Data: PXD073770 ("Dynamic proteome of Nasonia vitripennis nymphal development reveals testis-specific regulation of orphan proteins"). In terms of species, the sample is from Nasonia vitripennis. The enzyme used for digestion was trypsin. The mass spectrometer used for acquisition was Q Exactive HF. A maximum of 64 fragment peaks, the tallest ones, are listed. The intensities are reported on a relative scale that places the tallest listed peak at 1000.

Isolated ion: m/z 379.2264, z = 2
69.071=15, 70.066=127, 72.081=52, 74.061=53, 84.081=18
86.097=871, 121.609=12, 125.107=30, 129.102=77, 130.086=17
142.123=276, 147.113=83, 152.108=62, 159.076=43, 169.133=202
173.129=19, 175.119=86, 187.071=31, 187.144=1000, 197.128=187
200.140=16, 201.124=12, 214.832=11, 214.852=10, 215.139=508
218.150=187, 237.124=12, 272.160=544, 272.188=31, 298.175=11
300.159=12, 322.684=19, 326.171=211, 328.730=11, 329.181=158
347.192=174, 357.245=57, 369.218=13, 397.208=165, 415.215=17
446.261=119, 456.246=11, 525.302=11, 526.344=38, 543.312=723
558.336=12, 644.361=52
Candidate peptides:
#1 ITPVEAK, firm, 99%
Calculated monoisotopic mass: 756.4382 Da
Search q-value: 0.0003
Source protein: 40S ribosomal protein S4 (100115802, A0A7M7G1B5)
Position in protein: 114-120
Measured neutral mass: 756.438 Da
Order taken from the database: none
Identified fragments: 70.066 imm(P), 72.081 imm(V), 74.061 imm(T), 84.081 imm(K-NH3), 86.097 imm(L/I), 129.102 y1-H2O+, 130.086 y1-NH3+, 147.113 y1+, 187.144 a2+, 197.128 b2-H2O+, 200.140 y2-H2O+, 201.124 y2-NH3+, 215.139 b2+, 218.150 y2+, 272.160 y5++, 298.175 int. TPV, 322.684 y6++, 326.171 int. PVE, 329.181 y3-H2O+, 347.192 y3+, 397.208 int. PVEA, 446.261 y4+, 525.302 y5-H2O+, 543.312 y5+, 644.361 y6+